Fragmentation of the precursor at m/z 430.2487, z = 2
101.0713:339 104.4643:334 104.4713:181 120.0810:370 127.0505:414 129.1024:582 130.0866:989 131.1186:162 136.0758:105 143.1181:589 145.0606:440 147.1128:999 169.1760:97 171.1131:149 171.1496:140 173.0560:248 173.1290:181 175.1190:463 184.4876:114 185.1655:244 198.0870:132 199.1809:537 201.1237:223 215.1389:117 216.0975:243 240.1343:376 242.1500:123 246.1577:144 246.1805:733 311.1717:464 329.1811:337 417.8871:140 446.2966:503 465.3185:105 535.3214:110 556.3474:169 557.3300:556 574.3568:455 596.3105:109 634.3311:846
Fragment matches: 147.1128 [y1 +K]; 246.1805 [y2 +V]; 446.2966 [y4 +SI]; 574.3568 [y5 +Q]; 173.0560 [b2 +DG]; 129.1024 [y1-H2O]; 130.0866 [y1-NH3]; 215.1389 [y4-NH3++]; 556.3474 [y5-H2O]; 557.3300 [y5-NH3]; 596.3105 [b6-H2O]; 145.0606 [a2]; 311.1717 [int LQS-H2O]; 329.1811 [int LQS]; 101.0713 [imm Q]
Peptide: DGLQSIVK (0.99)
Mods: none | Elemental formula: C37H66N10O13 | Calculated monoisotopic mass: 858.4811 Da | Precursor mass error: +2.1 ppm | Explained intensity: 52% | Bonds covered: 5 of 7 | Protein's organism: Bordetella bronchiseptica | Measured neutral mass: 858.483 Da | Order not fixed by the main ion series: D1-G2, S5-I6

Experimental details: Sample source (organism): Bordetella bronchiseptica. Enzymatic digestion was performed using trypsin. Analysis was carried out on Q Exactive.